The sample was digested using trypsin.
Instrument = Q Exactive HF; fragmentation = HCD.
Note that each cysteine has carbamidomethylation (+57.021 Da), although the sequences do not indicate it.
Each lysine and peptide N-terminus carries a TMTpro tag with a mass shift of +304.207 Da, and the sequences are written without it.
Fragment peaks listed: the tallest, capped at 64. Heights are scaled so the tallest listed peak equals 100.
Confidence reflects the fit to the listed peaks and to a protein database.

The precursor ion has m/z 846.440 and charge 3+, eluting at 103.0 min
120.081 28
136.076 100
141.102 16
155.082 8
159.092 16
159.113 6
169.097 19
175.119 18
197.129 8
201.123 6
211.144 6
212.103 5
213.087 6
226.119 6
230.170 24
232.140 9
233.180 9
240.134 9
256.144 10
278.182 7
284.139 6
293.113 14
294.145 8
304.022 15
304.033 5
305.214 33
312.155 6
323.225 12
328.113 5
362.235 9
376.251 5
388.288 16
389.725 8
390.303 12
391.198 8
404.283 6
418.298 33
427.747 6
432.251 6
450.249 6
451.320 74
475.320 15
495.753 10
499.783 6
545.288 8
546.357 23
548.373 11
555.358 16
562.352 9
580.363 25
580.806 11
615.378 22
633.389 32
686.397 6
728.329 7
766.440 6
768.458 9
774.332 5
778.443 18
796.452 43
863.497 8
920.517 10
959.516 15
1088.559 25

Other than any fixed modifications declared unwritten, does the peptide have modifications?
No modification to report.

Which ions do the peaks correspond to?
451.320 y(1), 580.363 y(2), 766.440 y(3), 863.497 y(4), 432.251 y(4)++, 920.517 y(5), 362.235 b(1), 475.320 b(2), 546.357 b(3), 633.389 b(4), 796.452 b(5), 959.516 b(6), 1088.559 b(7), 562.352 y(2)-H2O, 615.378 b(4)-H2O, 778.443 b(5)-H2O, 768.458 a(5), 155.082 int(GP), 201.123 int(IS), 256.144 int(PW-CO), 284.139 int(PW), 293.113 int(YE), 136.076 imm Y, 159.092 imm W, 305.214 cleaved tag

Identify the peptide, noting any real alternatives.
GLASYYEISVDDGPWEK
Certainty: almost certain

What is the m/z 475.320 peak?
That's b(2) at m/z 475.320, in other words the first 2 residues (GL), charge 1+.

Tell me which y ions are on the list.
y1, y2, y3, y4 and y5.

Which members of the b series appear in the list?
b1, b2, b3, b4, b5, b6 and b7.